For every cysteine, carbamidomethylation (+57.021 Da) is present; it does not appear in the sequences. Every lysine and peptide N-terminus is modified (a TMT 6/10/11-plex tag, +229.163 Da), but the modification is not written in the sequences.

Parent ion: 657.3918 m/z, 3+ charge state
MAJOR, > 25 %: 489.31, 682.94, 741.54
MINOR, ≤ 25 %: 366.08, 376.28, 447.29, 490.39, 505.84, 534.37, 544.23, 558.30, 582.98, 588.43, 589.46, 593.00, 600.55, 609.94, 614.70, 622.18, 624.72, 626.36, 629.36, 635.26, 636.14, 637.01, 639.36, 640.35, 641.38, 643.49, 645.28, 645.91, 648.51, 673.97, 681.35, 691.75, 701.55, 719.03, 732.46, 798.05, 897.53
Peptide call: YPYLMLGDSLVLK, 99%
Formula: C88[13C]8H154N16[15N]2O23S
Precursor mass error: +8.7 ppm
Share of listed intensity explained: 40%
Bond coverage: 7 of 12
Source protein: Protein O-glucosyltransferase 3 (POGLUT3, Q7Z4H8)
Residues: 382-394
Species: Homo sapiens
Measured neutral mass: 1969.154 Da
Stretches of unproven order: Y1-M5, D8-S9
Ion assignments: 376.28 y1+; 489.31 y2+; 505.84 b6++; 534.37 b7++; 582.98 b8-H2O++; 588.43 y3+; 589.46 y3+ isotope; 626.36 b9-H2O++; 635.26 b9++ or b3-H2O+; 682.94 b10-H2O++; 701.55 y4+; 798.05 b12++; 897.53 b5+

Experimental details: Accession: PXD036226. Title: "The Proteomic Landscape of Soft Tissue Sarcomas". Organism of origin: Homo sapiens. Recorded for this sample: material: formalin-fixed paraffin-embedded tumour tissue; clinical group: soft tissue sarcoma; mixed: 10 sarcoma patient samples plus pooled reference; fraction: high-pH fraction 04. Enzymatic digestion was performed using trypsin. Instrument = Orbitrap Fusion Lumos; fragmentation = CID. The fragment scans are low resolution (about ±0.5 m/z).